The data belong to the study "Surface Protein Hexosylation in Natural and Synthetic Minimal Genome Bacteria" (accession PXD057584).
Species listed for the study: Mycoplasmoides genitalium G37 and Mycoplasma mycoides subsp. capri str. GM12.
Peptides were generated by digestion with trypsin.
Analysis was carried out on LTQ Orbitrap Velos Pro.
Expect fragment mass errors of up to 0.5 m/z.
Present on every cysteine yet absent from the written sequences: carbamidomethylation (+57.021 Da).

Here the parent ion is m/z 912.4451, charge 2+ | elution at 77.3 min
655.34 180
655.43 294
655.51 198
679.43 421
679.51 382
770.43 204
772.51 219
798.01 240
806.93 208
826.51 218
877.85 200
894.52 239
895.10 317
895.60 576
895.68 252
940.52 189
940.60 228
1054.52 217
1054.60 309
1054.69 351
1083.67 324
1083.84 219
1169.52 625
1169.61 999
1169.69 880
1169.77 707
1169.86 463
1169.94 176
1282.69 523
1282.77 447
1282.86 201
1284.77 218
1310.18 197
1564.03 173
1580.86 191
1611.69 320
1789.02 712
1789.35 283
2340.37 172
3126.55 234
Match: LVAEEIDNNFNFSSPK
Assignment confidence: 99%
Mods: none
Chemical formula: C81H122N20O28
Monoisotopic mass: 1822.8737 Da
Error: +1.0 ppm
Cleavages seen: 8 of 15
Neutral mass: 1822.876 Da
What each peak is: 679.43 -> y6, 826.51 -> y7, 940.60 -> y8, 1054.69 -> y9, 1169.61 -> y10, 1282.69 -> y11, 1611.69 -> y14, 655.43 -> b6, 770.43 -> b7, 1580.86 -> b14